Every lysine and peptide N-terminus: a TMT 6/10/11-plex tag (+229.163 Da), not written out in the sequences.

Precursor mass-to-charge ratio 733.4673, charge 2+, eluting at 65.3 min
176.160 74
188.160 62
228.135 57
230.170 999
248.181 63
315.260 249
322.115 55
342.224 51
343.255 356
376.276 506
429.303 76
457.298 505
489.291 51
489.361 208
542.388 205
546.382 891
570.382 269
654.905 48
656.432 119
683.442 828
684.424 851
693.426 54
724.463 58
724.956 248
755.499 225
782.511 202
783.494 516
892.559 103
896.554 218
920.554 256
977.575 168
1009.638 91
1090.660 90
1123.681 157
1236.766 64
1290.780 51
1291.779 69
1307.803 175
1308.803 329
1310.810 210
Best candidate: LNLNVHGLK
Assignment confidence: 99%
Modified residues: only the fixed ones
Elemental formula: C61[13C]8H118N16[15N]2O16
Calculated monoisotopic mass: 1464.9182 Da
Precursor mass error: +1.2 ppm
Explained intensity: 87%
Backbone bonds with an ion: 8 of 8
Protein: Dehydrogenase/reductase 4 (Dhrs4, Q9VRJ4)
Location: 118-126
Taxon: Drosophila melanogaster
Fragment assignments: 376.276 = y1+; 489.361 = y2+; 546.382 = y3+; 683.442 = y4+; 342.224 = y4++; 782.511 = y5+; 896.554 = y6+; 1009.638 = y7+; 1123.681 = y8+; 343.255 = b1+; 457.298 = b2+; 570.382 = b3+; 684.424 = b4+; 783.494 = b5+; 920.554 = b6+; 977.575 = b7+; 489.291 = b7++; 1090.660 = b8+; 315.260 = a1+; 429.303 = a2+; 542.388 = a3+; 656.432 = a4+; 755.499 = a5+; 892.559 = a6+; 724.463 = precursor-H2O++; 724.956 = precursor-NH3++; 228.135 = int(NL); 230.170 = intact tag

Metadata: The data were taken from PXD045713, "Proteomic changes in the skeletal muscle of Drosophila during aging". The sample comes from Drosophila melanogaster. Protein digestion was performed with trypsin. Note that the data were acquired on Orbitrap Fusion with HCD fragmentation.